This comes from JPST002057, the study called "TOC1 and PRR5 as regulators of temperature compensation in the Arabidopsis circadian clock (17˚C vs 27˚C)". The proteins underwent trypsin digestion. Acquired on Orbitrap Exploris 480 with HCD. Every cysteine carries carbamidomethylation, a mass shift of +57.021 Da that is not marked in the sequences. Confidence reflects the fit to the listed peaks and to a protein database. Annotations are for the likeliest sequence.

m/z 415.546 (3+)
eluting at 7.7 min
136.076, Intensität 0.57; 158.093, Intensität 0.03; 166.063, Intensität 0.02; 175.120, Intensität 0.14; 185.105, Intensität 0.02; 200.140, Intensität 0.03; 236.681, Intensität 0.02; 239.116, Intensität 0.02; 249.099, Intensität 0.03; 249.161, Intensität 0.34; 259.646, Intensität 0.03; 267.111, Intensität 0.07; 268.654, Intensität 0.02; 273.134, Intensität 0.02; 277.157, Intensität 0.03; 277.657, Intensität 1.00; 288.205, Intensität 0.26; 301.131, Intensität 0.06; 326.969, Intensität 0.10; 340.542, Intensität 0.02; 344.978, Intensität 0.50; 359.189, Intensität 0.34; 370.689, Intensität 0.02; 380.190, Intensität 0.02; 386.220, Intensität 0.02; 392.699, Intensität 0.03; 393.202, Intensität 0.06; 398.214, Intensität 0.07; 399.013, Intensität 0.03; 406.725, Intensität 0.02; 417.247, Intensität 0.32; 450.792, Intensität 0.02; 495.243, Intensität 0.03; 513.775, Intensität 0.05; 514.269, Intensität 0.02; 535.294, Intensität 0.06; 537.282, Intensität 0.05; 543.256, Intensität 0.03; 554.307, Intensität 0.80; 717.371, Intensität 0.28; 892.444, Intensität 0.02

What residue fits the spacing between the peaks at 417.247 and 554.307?
Gap: 137.060 | Match: histidine (H) | Residue mass: 137.059

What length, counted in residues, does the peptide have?
9 residues.

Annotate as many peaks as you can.
y1 +R (175.120), y3 +IE (417.247), y4 +H (554.307), y4++ (277.657), y5 +Y (717.371), y5++ (359.189), y1-NH3 (158.093), y4-NH3 (537.282), y4-H2O++ (268.654), int YH-CO (273.134), int YH (301.131), int YHIE (543.256), Imm-Y (136.076)

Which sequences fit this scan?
{"[Gln->pyro-Glu]-QM[Oxidation]LRYHIER": "probable, 90%"}

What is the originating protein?
PUM-HD domain-containing protein (AN1_LOCUS24502, A0A654G7I4), residues 494 to 502 (not unique: other genes encoding it, 1).

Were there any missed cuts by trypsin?
Missed after R4; count 1.